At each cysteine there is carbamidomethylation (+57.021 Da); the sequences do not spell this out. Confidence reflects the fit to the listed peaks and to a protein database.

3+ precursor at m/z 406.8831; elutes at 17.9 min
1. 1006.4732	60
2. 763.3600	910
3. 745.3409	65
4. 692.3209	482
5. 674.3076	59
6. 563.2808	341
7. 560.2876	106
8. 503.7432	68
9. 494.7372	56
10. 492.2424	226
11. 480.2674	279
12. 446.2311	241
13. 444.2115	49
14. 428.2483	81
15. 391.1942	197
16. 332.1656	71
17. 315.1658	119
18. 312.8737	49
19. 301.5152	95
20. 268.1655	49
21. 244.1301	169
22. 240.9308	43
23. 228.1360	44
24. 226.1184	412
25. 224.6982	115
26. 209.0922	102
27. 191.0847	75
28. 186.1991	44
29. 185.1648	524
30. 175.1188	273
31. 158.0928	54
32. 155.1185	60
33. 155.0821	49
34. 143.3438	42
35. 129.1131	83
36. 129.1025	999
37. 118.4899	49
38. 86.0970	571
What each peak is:
ion	m/z
y1	175.1188
y3	391.1942
y4	492.2424
y5	563.2808
y6	692.3209
y7	763.3600
y8²⁺	446.2311
y9	1006.4732
y9²⁺	503.7432
y10²⁺	560.2876
y1-NH3	158.0928
y6-H2O	674.3076
y7-H2O	745.3409
y9-H2O²⁺	494.7372
a2	185.1648
internal DK	244.1301
internal DKA	315.1658
internal LDKA	428.2483
internal DKAE	444.2115
L/I immonium	86.0970
R immonium	129.1131
ID: VLDKAEATSER
Probability: 99%
Mods: none; Chemical formula: C50H87N15O20; Precursor mass error: +1.9 ppm; Share of listed intensity explained: 65%; Bond coverage: 9 of 10; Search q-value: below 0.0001; Neutral mass: 1217.627 Da; Order not fixed by the main ion series: S9-E10

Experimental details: Source organism: Streptomyces peucetius subsp. caesius. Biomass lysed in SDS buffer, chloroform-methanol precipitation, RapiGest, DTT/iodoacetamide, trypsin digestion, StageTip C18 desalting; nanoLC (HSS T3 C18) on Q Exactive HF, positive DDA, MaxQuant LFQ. The digesting enzyme was trypsin. Run on Q Exactive HF, fragmented with HCD.